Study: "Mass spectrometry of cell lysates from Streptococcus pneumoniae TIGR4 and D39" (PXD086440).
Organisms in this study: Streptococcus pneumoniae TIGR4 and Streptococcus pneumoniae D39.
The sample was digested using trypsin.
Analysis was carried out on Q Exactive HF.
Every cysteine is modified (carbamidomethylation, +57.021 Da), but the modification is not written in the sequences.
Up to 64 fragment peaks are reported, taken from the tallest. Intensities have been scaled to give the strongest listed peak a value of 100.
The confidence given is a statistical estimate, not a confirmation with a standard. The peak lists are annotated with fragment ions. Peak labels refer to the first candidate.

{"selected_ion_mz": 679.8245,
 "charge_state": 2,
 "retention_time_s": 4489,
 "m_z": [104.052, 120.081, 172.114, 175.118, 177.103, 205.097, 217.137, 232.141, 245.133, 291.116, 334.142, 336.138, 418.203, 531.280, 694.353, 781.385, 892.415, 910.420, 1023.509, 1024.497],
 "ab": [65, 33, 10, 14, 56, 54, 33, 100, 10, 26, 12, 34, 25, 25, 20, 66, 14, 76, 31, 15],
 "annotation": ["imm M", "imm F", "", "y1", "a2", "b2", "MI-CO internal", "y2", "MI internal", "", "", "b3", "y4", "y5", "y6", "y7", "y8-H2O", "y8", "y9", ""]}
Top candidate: GFMIESYLADGR
Est. probability: 0.99
Alternatives: nothing close
Mods: none | Explained intensity: 91% | Bonds covered: 9 of 11 | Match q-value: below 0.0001 | Source protein: Phospho-2-dehydro-3-deoxyheptonate aldolase (SPD_1510, A0A0H2ZNQ6) | Taxon: Streptococcus pneumoniae | Precursor neutral mass: 1357.634 Da | Order taken from the database: G1-F2, A9-D10